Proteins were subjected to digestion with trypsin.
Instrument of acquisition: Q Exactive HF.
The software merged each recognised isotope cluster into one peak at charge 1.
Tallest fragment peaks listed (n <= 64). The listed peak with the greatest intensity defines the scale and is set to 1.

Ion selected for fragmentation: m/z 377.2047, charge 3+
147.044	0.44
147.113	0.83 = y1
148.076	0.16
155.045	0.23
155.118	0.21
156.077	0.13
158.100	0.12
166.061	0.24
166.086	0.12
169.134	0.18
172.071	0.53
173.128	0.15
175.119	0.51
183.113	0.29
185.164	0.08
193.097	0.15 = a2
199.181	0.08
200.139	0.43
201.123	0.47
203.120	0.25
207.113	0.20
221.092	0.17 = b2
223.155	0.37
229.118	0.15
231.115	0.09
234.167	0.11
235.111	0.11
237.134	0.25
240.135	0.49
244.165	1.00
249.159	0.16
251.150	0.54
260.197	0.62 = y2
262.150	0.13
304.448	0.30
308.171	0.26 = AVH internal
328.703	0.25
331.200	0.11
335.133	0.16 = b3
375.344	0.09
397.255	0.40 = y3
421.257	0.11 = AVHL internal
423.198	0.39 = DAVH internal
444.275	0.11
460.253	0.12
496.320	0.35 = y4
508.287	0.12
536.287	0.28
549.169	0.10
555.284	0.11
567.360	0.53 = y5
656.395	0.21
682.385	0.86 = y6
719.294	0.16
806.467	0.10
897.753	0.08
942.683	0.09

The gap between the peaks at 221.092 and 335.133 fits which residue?
The interval measures 114.041 and matches asparagine (N), residue mass 114.043.

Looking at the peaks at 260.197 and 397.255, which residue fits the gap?
The match is histidine (H): gap 137.058, residue mass 137.059.

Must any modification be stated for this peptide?
None to report.

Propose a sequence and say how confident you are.
#1 YGNIDAVHLK	confident